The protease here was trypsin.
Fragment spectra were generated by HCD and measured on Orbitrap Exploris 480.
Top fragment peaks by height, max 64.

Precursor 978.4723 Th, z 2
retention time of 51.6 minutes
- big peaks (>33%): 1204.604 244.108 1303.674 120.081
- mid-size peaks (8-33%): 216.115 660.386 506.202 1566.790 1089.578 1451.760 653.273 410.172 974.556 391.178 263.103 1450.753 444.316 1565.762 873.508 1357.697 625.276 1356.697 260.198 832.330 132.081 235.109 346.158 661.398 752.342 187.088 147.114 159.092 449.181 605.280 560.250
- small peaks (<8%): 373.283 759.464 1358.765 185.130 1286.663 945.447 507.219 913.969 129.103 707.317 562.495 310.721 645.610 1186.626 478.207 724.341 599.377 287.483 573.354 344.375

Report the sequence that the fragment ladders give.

The 2+ precursor at m/z 978.4723 corresponds to a neutral mass of 1954.930 Da.

In the y series, reading runs from the C-terminus and begins at water plus a proton (19.018):
y1 147.114: +128.096 = K
y2 260.198: +113.084 = L/I
y3 373.283: +113.085 = L/I
y4 444.316: +71.033 = A
y5 573.354: +129.038 = E
y6 660.386: +87.032 = S
y7 759.464: +99.078 = V
y8 873.508: +114.044 = N
y9 974.556: +101.048 = T
y10 1089.578: +115.022 = D
y11 1204.604: +115.026 = D
y12 1303.674: +99.070 = V
y13 1450.753: +147.079 = F
y14 1565.762: +115.009 = D
From the last y ion to the intact peptide (MH+): 390.18 = a gap (residues unknown)

b series read N-terminus first; origin at a proton (1.007):
b2 244.108: +243.101 = possibly D + Q, or E + N, or G + W (order not shown)
b3 391.178: +147.070 = F
b4 506.202: +115.024 = D
b5 653.273: +147.071 = F
b6 752.342: +99.069 = V

Putting the steps together: {243.101}FDFVDDTNVSEALLK. This is not a full sequence. Any L could be I.

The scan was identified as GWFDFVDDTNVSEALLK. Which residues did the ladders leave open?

GW weighs 243.101, for the gap of 243.101.
The whole peptide comes to 1954.931 Da, against 1954.930 measured.

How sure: confident, 99%
Fragment assignments: 120.08 is imm F, 129.10 is y1-H2O, 147.11 is y1, 159.09 is imm W, 185.13 is int(AL), 216.12 is a2, 235.11 is int(FD-CO), 244.11 is b2, 260.20 is y2, 263.10 is int(FD), 373.28 is y3, 391.18 is b3, 410.17 is int(FDF), 444.32 is y4, 449.18 is int(WFD), 478.21 is a4, 506.20 is b4, 573.35 is y5, 625.28 is a5, 653.27 is b5, 660.39 is y6, 752.34 is b6, 759.46 is y7, 873.51 is y8, 974.56 is y9, 1089.58 is y10, 1204.60 is y11, 1286.66 is y12-NH3, 1303.67 is y12, 1450.75 is y13, 1451.76 is y13 isotope, 1565.76 is y14